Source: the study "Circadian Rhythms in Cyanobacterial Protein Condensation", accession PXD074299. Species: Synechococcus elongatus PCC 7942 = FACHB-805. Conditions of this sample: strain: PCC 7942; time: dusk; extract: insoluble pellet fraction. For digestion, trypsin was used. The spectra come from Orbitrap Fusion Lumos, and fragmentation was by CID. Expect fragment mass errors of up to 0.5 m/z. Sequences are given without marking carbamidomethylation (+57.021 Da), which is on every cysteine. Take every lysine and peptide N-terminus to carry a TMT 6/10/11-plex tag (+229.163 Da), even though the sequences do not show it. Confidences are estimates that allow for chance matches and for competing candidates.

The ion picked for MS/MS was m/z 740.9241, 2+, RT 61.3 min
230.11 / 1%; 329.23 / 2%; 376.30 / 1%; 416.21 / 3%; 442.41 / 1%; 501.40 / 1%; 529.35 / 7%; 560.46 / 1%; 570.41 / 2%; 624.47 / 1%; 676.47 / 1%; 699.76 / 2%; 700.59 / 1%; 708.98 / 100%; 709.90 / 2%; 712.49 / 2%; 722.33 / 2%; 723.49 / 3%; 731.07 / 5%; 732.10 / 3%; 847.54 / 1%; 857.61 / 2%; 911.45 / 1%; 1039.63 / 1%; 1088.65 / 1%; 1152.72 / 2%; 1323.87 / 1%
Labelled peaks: 857.61 = b6 | 570.41 = b3 | 624.47 = y3 | 1088.65 = b8-NH3 | 442.41 = b2
Top hit: VLQSAETM(ox)K (prob. 75%)
Neutral mass: 1479.834 Da